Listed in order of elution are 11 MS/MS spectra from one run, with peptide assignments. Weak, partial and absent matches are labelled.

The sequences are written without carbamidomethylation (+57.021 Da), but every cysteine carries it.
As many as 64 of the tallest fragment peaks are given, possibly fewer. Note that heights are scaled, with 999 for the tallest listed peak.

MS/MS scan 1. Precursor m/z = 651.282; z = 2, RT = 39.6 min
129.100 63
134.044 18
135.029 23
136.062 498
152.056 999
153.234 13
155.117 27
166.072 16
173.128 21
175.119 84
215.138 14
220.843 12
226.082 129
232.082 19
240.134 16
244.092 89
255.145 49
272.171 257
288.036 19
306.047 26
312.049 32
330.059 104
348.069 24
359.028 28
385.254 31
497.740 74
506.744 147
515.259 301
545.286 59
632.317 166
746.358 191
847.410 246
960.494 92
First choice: SSS[Phospho]LTNSCIPR (75%); alternatively SS[Phospho]SLTNSCIPR (10%); alternatively S[Phospho]SSLTNSCIPR (10%)
Same sequence; the site is what is uncertain.
From protein: 3',5'-cyclic-AMP phosphodiesterase 4D (Pde4d, Q01063)
Fragment ions under the best match: 175.119 y1; 215.138 internal LT; 244.092 b3-98; 255.145 y2-17; 272.171 y2; 385.254 y3; 515.259 y9-98^2+; 545.286 y4; 632.317 y5; 746.358 y6; 847.410 y7; 960.494 y8

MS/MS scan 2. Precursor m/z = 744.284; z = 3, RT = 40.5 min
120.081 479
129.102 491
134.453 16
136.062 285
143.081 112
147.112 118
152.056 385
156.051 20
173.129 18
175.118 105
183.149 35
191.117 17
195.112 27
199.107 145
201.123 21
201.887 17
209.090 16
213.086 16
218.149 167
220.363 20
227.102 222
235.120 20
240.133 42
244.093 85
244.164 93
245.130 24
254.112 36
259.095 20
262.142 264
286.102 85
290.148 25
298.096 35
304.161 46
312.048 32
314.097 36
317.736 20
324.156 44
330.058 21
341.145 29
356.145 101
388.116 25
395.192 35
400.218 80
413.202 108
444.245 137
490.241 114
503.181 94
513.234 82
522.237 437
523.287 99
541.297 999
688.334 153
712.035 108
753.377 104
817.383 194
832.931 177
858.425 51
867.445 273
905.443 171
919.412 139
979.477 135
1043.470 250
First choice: AAFNEDEDS[Phospho]EPEEM[Oxidation]PPEAK (99%)
Bonds covered: 9 of 18
From protein: PEST proteolytic signal-containing nuclear protein (Pcnp, Q6P8I4)
Cleavage: one end was not made by the enzyme
Fragment ions: 120.081 immonium F; 129.102 y1-18; 143.081 b2; 147.112 y1; 195.112 internal PP; 199.107 internal EP-28; 201.123 y2-17; 209.090 internal EP-18; 218.149 y2; 227.102 internal EP; 244.093 internal NE; 262.142 y5-18^2+; 290.148 b3; 324.156 internal PPE; 356.145 internal EPE; 395.192 internal PPEA; 444.245 y4; 490.241 y9-64^2+; 503.181 internal PEEM[Oxidation]; 513.234 y9-18^2+; 522.237 y9^2+; 523.287 y5-18; 541.297 y5; 688.334 y6; 753.377 y7-64; 817.383 y7; 979.477 y9-64; 1043.470 y9

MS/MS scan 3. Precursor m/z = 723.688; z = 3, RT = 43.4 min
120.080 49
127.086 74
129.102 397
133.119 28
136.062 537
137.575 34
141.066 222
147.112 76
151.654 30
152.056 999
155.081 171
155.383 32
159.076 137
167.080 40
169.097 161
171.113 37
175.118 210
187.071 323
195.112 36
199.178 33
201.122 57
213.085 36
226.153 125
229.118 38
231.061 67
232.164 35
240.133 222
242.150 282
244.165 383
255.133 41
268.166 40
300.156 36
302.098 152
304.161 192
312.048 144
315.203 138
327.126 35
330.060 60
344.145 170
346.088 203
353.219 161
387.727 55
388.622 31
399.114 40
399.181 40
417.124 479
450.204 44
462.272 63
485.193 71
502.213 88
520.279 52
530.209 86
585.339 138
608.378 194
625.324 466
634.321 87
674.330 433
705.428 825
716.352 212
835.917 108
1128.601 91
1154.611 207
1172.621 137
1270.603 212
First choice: ADDDIIQKPAETS[Phospho]PPPVAPK (90%); alternatively ADDDIIQKPAET[Phospho]SPPPVAPK (5%)
Same sequence; the site is what is uncertain.
Bonds covered: 10 of 19
From protein: Cordon-bleu protein-like 1 (Cobll1, Q3UMF0)
Fragment ions under the best match: 129.102 y1-18; 147.112 y1; 159.076 a2; 187.071 b2; 226.153 y2-18; 244.165 y2; 268.166 internal PVA; 302.098 b3; 315.203 y3; 344.145 internal DDI; 346.088 internal DDD; 353.219 y7^2+; 387.727 y8-98^2+; 399.114 b4-18; 417.124 b4; 462.272 internal PPPVA; 502.213 a5; 530.209 b5; 608.378 y6; 705.428 y7; 1172.621 y12-98; 1270.603 y12

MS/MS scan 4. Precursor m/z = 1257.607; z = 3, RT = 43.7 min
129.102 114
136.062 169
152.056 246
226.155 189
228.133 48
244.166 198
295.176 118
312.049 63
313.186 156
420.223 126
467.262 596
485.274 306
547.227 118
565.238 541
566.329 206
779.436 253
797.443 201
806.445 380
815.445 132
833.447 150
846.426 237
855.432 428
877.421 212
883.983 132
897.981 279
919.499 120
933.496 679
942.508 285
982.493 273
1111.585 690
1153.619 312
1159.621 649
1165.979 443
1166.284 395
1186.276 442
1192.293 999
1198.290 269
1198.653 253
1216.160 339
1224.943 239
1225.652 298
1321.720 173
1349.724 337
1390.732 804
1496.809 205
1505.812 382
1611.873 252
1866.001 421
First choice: LNQEALQTGRPLS[Phospho]PIGHAPGPSVKPTS[Phospho]PSKPGS[Phospho]PK (80%); alternatively LNQEALQTGRPLS[Phospho]PIGHAPGPSVKPT[Phospho]SPSKPGS[Phospho]PK (5%); alternatively another sequence or form (15%)
Same sequence; the site is what is uncertain.
From protein: Synaptopodin (Synpo, Q8CC35)
Fragment ions under the best match: 129.102 y1-18; 226.155 y2-18; 228.133 b2; 244.166 y2; 313.186 y3-98; 467.262 y5-98; 547.227 y5-18; 565.238 y5; 566.329 internal PGPSVK; 779.436 y8-98; 855.432 y17-98^2+; 877.421 y8; 897.981 b17-98^2+; 933.496 b18-98^2+; 982.493 b18^2+; 1111.585 b10; 1216.160 b24-98^2+; 1224.943 p-98^3+; 1321.720 b12; 1390.732 b13-98; 1866.001 b18-98

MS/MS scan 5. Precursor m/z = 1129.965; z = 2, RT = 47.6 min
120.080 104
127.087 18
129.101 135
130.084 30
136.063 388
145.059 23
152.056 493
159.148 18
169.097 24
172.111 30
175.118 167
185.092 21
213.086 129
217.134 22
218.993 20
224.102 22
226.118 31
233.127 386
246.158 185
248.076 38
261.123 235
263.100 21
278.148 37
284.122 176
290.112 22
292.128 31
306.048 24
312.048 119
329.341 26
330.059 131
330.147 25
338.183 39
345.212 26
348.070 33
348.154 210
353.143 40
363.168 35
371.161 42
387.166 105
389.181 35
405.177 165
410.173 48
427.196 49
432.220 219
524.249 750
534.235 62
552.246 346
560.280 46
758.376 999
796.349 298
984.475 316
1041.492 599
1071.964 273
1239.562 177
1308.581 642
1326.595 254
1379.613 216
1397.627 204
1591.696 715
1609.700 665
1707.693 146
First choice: PYSGFPDASS[Phospho]EGPEPTQGEAR (90%); alternatively PYSGFPDAS[Phospho]SEGPEPTQGEAR (10%)
Same sequence; the site is what is uncertain.
Bonds covered: 11 of 20
From protein: Caveolae-associated protein 1 (Cavin1, O54724)
Fragment ions under the best match: 120.080 immonium F; 145.059 internal SG; 175.118 y1; 185.092 internal PD-28; 213.086 internal PD; 233.127 a2; 246.158 y2; 261.123 b2; 284.122 internal PDA; 292.128 internal SGF; 330.147 b3-18; 348.154 b3; 387.166 b4-18; 389.181 internal SGFP; 405.177 b4; 432.220 y4; 524.249 a5; 534.235 b5-18; 552.246 b5; 560.280 y5; 758.376 y7; 984.475 y9; 1041.492 y10; 1239.562 y12-98; 1326.595 y13-98; 1397.627 y14-98; 1609.700 y16-98; 1707.693 y16

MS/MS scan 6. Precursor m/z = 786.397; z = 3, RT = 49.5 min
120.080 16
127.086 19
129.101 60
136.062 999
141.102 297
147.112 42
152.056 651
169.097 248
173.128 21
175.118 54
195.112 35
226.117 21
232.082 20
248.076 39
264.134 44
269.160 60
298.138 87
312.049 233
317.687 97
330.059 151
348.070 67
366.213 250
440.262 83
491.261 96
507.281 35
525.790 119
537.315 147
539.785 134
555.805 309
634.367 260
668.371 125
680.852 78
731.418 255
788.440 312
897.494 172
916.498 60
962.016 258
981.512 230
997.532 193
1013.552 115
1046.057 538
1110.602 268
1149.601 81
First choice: PAPAETLRPFS[Phospho]PPQGPPPPPAR (85%); alternatively PAPAET[Phospho]LRPFSPPQGPPPPPAR (10%)
Same sequence; the site is what is uncertain.
Bonds covered: 10 of 21
Fragment ions under the best match: 120.080 immonium F; 141.102 a2; 169.097 b2; 175.118 y1; 195.112 internal PP; 226.117 internal PQ; 269.160 y5^2+; 298.138 internal PAE; 317.687 y6^2+; 366.213 y7^2+; 440.262 y4; 507.281 y10^2+; 537.315 y5; 555.805 y11^2+; 634.367 y6; 668.371 internal PAETLR; 731.418 y7; 788.440 y8; 897.494 y17-98^2+; 916.498 y9; 962.016 y18-98^2+; 997.532 y19-98^2+; 1013.552 y10; 1046.057 y20-98^2+; 1110.602 y11; 1149.601 b11-98

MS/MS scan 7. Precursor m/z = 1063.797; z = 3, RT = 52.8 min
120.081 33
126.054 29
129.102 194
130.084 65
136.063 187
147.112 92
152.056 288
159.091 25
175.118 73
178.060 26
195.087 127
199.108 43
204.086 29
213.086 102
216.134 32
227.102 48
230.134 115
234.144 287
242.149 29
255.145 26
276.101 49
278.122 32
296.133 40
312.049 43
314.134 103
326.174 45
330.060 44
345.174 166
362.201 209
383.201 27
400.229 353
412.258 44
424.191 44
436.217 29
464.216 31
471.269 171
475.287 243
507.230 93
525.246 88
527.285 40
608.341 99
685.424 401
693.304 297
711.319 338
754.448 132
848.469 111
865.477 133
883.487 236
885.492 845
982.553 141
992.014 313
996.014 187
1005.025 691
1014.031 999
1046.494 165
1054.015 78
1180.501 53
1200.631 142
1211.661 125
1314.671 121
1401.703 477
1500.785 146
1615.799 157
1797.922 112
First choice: GHTQTWPDTSS[Phospho]PEVM[Oxidation]QTQVES[Phospho]PLLQSK isolated at M+2 (65%); alternatively GHTQTWPDTS[Phospho]SPEVM[Oxidation]QTQVES[Phospho]PLLQSK isolated at M+2 (20%); alternatively GHTQTWPDT[Phospho]SSPEVM[Oxidation]QTQVES[Phospho]PLLQSK isolated at M+2 (10%)
Same sequence; the site is what is uncertain.
From protein: Serine/arginine repetitive matrix protein 2 (Srrm2, Q8BTI8)
Fragment ions under the best match: 129.102 y1-18; 130.084 y1-17; 147.112 y1; 159.091 immonium W; 195.087 b2; 204.086 b4-17^2+; 216.134 y2-18; 234.144 y2; 278.122 b3-18; 296.133 b3; 314.134 internal PDT; 345.174 y3-17; 362.201 y3; 424.191 b4; 475.287 y4; 507.230 b5-18; 525.246 b5; 685.424 y6; 693.304 b6-18; 711.319 b6; 754.448 y7-98; 883.487 y8-98; 982.553 y9-98; 1180.501 b11-98; 1211.661 y11-98

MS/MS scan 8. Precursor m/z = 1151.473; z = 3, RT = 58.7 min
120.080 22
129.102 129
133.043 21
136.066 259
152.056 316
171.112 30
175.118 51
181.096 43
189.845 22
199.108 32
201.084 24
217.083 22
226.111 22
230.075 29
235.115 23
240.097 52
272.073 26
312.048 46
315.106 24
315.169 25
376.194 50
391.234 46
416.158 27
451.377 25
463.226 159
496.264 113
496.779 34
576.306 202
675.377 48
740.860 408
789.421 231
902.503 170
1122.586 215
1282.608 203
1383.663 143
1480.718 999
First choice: KKPS[Phospho]TDEQTS[Phospho]S[Phospho]AEEDVPTCGYLNVLSNSR (20%); alternatively KKPST[Phospho]DEQTS[Phospho]S[Phospho]AEEDVPTCGYLNVLSNSR (10%); alternatively KKPS[Phospho]T[Phospho]DEQTSS[Phospho]AEEDVPTCGYLNVLSNSR (10%); alternatively KKPS[Phospho]TDEQT[Phospho]SS[Phospho]AEEDVPTCGYLNVLSNSR (10%); alternatively another sequence or form (50%)
Same sequence; the site is what is uncertain.
Fragment ions under the best match: 129.102 b2^2+; 133.043 immonium C(cam); 171.112 internal PT-28; 175.118 y1; 181.096 internal PT-18; 199.108 internal PT; 201.084 internal AE; 217.083 internal TD; 376.194 y3; 416.158 internal PTCG; 463.226 y4; 576.306 y5; 675.377 y6; 740.860 y13^2+; 789.421 y7; 902.503 y8; 1122.586 y10; 1282.608 y11; 1383.663 y12; 1480.718 y13

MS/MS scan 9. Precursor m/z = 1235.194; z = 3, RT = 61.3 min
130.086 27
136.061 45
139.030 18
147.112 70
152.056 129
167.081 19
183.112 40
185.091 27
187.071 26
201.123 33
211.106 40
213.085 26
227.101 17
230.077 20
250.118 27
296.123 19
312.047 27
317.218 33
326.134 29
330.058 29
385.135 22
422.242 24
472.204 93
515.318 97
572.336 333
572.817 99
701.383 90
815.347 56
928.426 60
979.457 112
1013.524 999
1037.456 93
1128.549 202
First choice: EVDPSTGELQSLQM[Oxidation]PES[Phospho]EGPS[Phospho]SLDPSQEGPTGLK isolated at M+1 (25%); alternatively EVDPSTGELQSLQM[Oxidation]PES[Phospho]EGPSS[Phospho]LDPSQEGPTGLK isolated at M+1 (25%); alternatively EVDPSTGELQSLQM[Oxidation]PESEGPS[Phospho]S[Phospho]LDPSQEGPTGLK isolated at M+1 (20%); alternatively EVDPSTGELQS[Phospho]LQM[Oxidation]PESEGPS[Phospho]SLDPSQEGPTGLK isolated at M+1 (10%); alternatively another sequence or form (20%)
Same sequence; the site is what is uncertain.
Fragment ions under the best match: 130.086 y1-17; 147.112 y1; 167.081 internal PS-18; 185.091 internal PS; 187.071 internal GE; 201.123 a2; 211.106 b2-18; 213.085 internal DP; 227.101 internal PE; 317.218 y3; 326.134 b3-18; 472.204 internal PSTGE; 515.318 y5; 572.336 y6; 701.383 y7; 815.347 b8; 928.426 b9; 1013.524 y10; 1037.456 y20-98^2+; 1128.549 y11

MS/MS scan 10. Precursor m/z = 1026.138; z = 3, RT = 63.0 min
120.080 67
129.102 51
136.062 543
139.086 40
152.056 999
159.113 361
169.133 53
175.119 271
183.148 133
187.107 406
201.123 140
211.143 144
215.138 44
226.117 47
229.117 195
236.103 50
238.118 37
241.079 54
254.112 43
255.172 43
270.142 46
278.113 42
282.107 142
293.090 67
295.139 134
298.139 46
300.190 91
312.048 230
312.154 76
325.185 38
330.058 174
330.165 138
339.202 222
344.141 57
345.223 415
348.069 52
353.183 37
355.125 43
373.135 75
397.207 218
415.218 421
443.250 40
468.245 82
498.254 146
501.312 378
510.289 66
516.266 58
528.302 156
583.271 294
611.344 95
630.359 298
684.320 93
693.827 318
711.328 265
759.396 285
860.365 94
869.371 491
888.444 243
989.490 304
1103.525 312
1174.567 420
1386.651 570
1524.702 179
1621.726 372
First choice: SVIDITPLQEDQPSS[Phospho]PDANTEEEGVGLR (85%); alternatively SVIDITPLQEDQPS[Phospho]SPDANTEEEGVGLR (15%)
Same sequence; the site is what is uncertain.
Bonds covered: 15 of 27
From protein: Rho guanine nucleotide exchange factor 10 (Arhgef10, Q8C033)
Cleavage: one end was not made by the enzyme
Fragment ions under the best match: 159.113 a2; 175.119 y1; 183.148 internal PL-28; 187.107 b2; 201.123 internal ID-28; 211.143 internal PL; 215.138 internal IT; 226.117 internal QP; 229.117 internal ID; 300.190 b3; 312.154 internal DIT-18; 330.165 internal DIT; 339.202 internal PLQ; 345.223 y3; 355.125 internal QED-18; 373.135 internal QED; 397.207 b4-18; 415.218 b4; 443.250 internal IDIT; 468.245 internal PLQE; 501.312 y5; 510.289 b5-18; 528.302 b5; 583.271 internal PLQED; 611.344 b6-18; 630.359 y6; 693.827 y13^2+; 711.328 internal PLQEDQ; 759.396 y7; 860.365 y16-18^2+; 869.371 y16^2+; 888.444 y8; 989.490 y9; 1103.525 y10; 1174.567 y11; 1386.651 y13

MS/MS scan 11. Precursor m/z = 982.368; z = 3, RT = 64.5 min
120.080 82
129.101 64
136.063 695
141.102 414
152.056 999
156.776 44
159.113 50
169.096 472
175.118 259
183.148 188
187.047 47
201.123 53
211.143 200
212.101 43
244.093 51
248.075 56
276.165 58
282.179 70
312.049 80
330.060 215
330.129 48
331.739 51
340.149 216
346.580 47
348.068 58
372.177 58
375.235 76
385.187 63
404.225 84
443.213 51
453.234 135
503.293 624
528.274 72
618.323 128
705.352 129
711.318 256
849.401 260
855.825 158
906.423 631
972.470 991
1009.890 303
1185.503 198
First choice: APLS[Phospho]FTNPLHSDDS[Phospho]DS[Phospho]DGGSSDGAVTR (10%); alternatively APLS[Phospho]FTNPLHS[Phospho]DDS[Phospho]DSDGGSSDGAVTR (10%); alternatively APLS[Phospho]FTNPLHS[Phospho]DDSDS[Phospho]DGGSSDGAVTR (10%); alternatively APLSFT[Phospho]NPLHSDDS[Phospho]DS[Phospho]DGGSSDGAVTR (10%); alternatively another sequence or form (60%)
Same sequence; the site is what is uncertain.
Fragment ions under the best match: 120.080 immonium F; 141.102 a2; 169.096 b2; 175.118 y1; 244.093 internal DGA; 276.165 y2; 282.179 b3; 375.235 y3; 503.293 y5; 618.323 y6; 705.352 y7; 849.401 y9; 906.423 y10

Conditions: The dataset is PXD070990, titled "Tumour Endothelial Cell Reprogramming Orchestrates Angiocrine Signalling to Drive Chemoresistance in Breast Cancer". Taxon: Mus musculus. The study asks how doxorubicin-induced reprogramming of tumour endothelial cells alters angiocrine signalling and promotes chemoresistance in the MMTV-PyMT mouse breast cancer model. For phosphoproteomics, MMTV-PyMT tumour-derived cancer cells were primed with conditioned media from tumour endothelial cells treated with vehicle or doxorubicin, then treated with vehicle (PBS) or doxorubicin for 45 minutes or 2 days. Experimental condition: strain: MMTV-PyMT tumour-derived cancer cells; material: cultured tumour epithelial cells; time: 2 days; extract: phosphopeptides (TiO2 enrichment). The protein sample was treated with trypsin for digestion. MS instrument: Q Exactive.